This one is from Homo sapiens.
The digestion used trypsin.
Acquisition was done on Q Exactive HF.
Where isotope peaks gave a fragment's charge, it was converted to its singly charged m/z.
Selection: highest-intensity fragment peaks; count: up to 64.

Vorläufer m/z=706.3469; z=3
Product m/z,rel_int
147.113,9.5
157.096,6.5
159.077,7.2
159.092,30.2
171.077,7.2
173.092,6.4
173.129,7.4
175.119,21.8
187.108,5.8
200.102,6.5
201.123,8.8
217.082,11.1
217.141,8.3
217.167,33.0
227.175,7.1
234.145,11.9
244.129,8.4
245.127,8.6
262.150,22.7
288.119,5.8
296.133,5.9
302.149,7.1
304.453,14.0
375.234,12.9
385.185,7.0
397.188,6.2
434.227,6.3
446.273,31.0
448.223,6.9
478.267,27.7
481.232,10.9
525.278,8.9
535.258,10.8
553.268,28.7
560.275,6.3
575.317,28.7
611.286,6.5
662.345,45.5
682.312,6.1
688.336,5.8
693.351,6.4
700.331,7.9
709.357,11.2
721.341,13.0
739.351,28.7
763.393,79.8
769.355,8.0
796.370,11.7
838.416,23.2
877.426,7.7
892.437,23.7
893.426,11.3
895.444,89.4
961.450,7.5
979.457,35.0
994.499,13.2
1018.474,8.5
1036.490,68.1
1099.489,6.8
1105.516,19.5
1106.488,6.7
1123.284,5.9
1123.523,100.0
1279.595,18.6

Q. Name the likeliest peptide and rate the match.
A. GTHTGVWVGVSGSETSEALSR
Reliability: 99%

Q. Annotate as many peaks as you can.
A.
- 1123.523: y11+
- 895.444: b9+
- 763.393: y7+
- 1036.490: y10+
- 662.345: y6+
- 979.457: y9+
- 446.273: y4+
- 159.092: imm W
- 553.268: b6+
- 575.317: y5+
- 739.351: b7+
- 892.437: y8+
- 838.416: b8+
- 262.150: y2+
- 175.119: y1+
- 1105.516: y11-H2O+
- 1279.595: y13+
- 994.499: b10+
- 721.341: b7-H2O+
- 375.234: y3+
- 217.082: internal SE
- 481.232: y9-H2O++
- 535.258: b6-H2O+
- 525.278: a6+
- 201.123: internal LS
- 245.127: y2-NH3+
- 1018.474: y10-H2O+
- 244.129: internal GVS
- 700.331: p-H2O+++
- 877.426: b9-H2O+
- 961.450: y9-H2O+
- 173.129: internal LS-CO
- 159.077: b2+
- 448.223: b9++
- 1106.488: y11-NH3+
- 157.096: internal GV
- 397.188: b4+
- 296.133: b3+
- 187.108: internal VS
- 288.119: internal SEA